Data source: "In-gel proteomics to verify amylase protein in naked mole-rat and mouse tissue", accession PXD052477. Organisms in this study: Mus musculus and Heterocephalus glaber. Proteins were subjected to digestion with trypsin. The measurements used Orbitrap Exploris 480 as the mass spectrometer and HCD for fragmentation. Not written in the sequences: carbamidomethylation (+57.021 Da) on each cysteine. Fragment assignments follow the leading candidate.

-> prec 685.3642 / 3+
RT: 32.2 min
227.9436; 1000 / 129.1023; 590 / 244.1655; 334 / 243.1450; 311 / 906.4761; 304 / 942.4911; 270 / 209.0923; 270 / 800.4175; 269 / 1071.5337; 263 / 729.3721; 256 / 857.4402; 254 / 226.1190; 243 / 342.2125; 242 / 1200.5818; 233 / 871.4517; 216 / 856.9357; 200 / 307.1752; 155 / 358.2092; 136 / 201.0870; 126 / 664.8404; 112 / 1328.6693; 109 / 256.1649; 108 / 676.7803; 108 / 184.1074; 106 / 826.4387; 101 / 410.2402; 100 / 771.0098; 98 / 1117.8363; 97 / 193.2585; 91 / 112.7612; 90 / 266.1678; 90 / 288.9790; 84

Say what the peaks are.
y2 = 244.1655 | y3 = 358.2092 | y6 = 729.3721 | y7 = 800.4175 | y8 = 871.4517 | y9 = 942.4911 | y10 = 1071.5337 | y11 = 1200.5818 | y12 = 1328.6693 | y12++ = 664.8404 | y16++ = 856.9357 | y17++ = 906.4761 | b2 = 243.1450 | b3 = 342.2125 | y1-H2O = 129.1023 | b2-NH3 = 226.1190 | internal AE = 201.0870 | internal AIA = 256.1649 | y16++ 13C = 857.4402

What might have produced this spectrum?
NKVAIAEKEEAAAEELNPK
How sure: very high

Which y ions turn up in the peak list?
y2, y3, y6, y7, y8, y9, y10, y11, y12, y16 and y17.

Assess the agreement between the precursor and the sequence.
The deviation from the calculated m/z of 685.3637 is +0.8 ppm.